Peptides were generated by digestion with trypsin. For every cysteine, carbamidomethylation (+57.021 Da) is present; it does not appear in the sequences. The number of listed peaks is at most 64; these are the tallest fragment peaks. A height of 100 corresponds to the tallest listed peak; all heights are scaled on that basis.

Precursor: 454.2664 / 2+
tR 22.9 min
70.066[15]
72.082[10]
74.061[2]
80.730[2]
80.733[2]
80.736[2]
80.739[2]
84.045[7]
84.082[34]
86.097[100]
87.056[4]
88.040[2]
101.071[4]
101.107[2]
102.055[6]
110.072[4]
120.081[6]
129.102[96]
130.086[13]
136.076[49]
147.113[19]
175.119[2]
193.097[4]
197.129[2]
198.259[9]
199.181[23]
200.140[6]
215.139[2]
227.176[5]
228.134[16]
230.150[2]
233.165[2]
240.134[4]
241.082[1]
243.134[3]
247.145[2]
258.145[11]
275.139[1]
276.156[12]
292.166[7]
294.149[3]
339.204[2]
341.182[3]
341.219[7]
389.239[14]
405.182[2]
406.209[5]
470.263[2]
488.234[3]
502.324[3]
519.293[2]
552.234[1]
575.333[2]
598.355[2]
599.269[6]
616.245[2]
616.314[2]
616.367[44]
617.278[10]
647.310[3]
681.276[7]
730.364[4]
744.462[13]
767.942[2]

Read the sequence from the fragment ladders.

The precursor ion at m/z 454.2664 carries charge 2+, so its neutral mass is 906.518 Da.

y ladder (C-terminus first), start = water + proton (19.018):
y1 147.113: +128.095 = K
y2 276.156: +129.043 = E
y3 389.239: +113.083 = L/I
y4 502.324: +113.085 = L/I
y5 616.367: +114.043 = N
y6 744.462: +128.095 = K
Delta mass, final y ion to intact peptide (MH+): 163.06 = Y

b ladder (N-terminus first), start = proton (1.007):
b2 292.166: +291.159 = a gap that fits K + Y (order open)
b3 406.209: +114.043 = N
b4 519.293: +113.084 = L/I
From the final b ion to the full peptide (MH+, water subtracted): 370.22 = a gap of unknown composition

For the matched peptide, YKNIIEK, the calculated mass is 906.517 Da. Telling L from I takes more than these masses.

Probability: 99%
Fragment matches:
84.05: imm(E-H2O)
84.08: imm(K-NH3)
86.10: imm(L/I)
87.06: imm(N)
101.11: imm(K)
102.06: imm(E)
129.10: y_1-H2O
130.09: y_1-NH3
136.08: imm(Y)
147.11: y_1
199.18: internal II-CO
200.14: internal NI-CO
215.14: internal IE-CO
227.18: internal II
228.13: internal NI
243.13: internal IE
258.15: y_2-H2O
275.14: b_2-NH3
276.16: y_2
292.17: b_2
341.22: internal NII
389.24: y_3
406.21: b_3
470.26: internal NIIE
502.32: y_4
519.29: b_4
598.36: y_5-H2O
616.37: y_5
744.46: y_6